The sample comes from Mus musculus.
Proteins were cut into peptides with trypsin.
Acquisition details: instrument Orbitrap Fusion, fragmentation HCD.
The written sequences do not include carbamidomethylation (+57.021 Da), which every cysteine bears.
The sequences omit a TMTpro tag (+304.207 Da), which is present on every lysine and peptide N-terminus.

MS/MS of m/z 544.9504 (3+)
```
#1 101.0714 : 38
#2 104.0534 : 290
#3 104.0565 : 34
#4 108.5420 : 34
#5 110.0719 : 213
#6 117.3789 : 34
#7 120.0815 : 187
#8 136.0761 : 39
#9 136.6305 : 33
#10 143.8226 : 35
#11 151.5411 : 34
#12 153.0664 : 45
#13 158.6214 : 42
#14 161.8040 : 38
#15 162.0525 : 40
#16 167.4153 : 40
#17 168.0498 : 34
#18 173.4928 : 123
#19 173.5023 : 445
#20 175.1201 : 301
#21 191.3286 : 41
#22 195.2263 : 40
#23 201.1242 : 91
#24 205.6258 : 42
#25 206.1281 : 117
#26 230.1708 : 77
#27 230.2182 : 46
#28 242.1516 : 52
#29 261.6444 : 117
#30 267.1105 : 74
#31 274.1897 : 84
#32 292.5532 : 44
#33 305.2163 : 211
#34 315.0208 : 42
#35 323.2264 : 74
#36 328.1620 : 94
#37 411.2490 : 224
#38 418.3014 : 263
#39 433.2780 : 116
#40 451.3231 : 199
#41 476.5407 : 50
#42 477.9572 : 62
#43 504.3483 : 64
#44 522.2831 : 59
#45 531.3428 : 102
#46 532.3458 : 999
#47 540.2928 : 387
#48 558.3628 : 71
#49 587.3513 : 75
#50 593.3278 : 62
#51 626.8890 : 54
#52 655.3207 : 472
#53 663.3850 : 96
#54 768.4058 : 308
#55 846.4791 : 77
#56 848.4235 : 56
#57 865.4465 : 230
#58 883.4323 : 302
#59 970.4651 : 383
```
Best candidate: LNMSDLDEHVR
Posterior probability: 0.99
Modified residues: only the fixed ones
Theoretical neutral mass: 1631.8262 Da
Mass error: +1.9 ppm
Matched intensity: 66%
Bond coverage: 10 of 10
Neutral mass: 1631.829 Da
Stretches of unproven order: none
Fragment annotation: y1 +R at 175.12 | y2 +V at 274.19 | y3 +H at 411.25 | y3^2+ at 206.13 | y4 +E at 540.29 | y5 +D at 655.32 | y5^2+ at 328.16 | y6 +L at 768.41 | y7 +D at 883.43 | y8 +S at 970.47 | b1 +L at 418.30 | b2 +N at 532.35 | b3 +M at 663.39 | b5 +SD at 865.45 | y4-H2O at 522.28 | y4-H2O^2+ at 261.64 | b5-NH3 at 848.42 | a2 at 504.35 | internal EH at 267.11 | immonium M at 104.05 | immonium H at 110.07 | tag ion at 305.22